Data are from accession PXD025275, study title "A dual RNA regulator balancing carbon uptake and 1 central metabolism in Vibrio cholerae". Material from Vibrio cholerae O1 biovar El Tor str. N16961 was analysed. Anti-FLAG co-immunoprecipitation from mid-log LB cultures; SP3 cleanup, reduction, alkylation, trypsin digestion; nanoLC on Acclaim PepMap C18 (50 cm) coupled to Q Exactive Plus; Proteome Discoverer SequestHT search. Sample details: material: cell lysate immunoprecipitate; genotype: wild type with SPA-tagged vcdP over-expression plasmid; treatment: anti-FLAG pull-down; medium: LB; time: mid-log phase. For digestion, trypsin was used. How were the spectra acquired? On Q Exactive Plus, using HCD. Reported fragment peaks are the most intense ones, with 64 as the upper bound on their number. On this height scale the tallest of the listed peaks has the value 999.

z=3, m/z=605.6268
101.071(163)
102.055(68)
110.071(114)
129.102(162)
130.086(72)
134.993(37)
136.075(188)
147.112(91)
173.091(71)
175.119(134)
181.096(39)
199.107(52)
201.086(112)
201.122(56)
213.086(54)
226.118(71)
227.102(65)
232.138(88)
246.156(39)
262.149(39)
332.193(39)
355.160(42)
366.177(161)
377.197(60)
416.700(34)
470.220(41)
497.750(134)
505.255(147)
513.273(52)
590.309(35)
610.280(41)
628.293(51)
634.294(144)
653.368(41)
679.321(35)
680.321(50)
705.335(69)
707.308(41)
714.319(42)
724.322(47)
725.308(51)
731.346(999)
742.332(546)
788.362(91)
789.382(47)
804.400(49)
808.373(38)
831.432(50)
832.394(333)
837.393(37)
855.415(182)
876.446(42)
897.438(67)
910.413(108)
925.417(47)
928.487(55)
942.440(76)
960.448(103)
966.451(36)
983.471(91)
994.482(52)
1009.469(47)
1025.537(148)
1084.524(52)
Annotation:
175.119: y1 +R
246.156: y2 +A
377.197: y3 +M
505.255: y4 +Q
634.294: y5 +E
731.346: y6 +P
366.177: y6(2+)
832.394: y7 +T
416.700: y7(2+)
960.448: y8 +Q
470.220: b4
628.293: b6 +GT
742.332: b7 +N
855.415: b8 +L
983.471: b9 +Q
1084.524: b10 +T
714.319: y6-NH3
942.440: y8-H2O
227.102: b4-NH3(2+)
610.280: b6-H2O
724.322: b7-H2O
725.308: b7-NH3
837.393: b8-H2O
966.451: b9-NH3
181.096: internal-TP-H2O
199.107: internal-TP
355.160: internal-PEQ
101.071: imm. Q
102.055: imm. E
Candidate peptides:
1) KPEDGTNLQTPEQMAR, probability 99%
Theoretical neutral mass: 1813.8629 Da | Precursor error: -2.4 ppm | Matched intensity: 61% | Bond coverage: 11 of 15 | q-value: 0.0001 | Protein: Succinate dehydrogenase iron-sulfur subunit (VC_2657, Q9KNS4) | Measured neutral mass: 1813.859 Da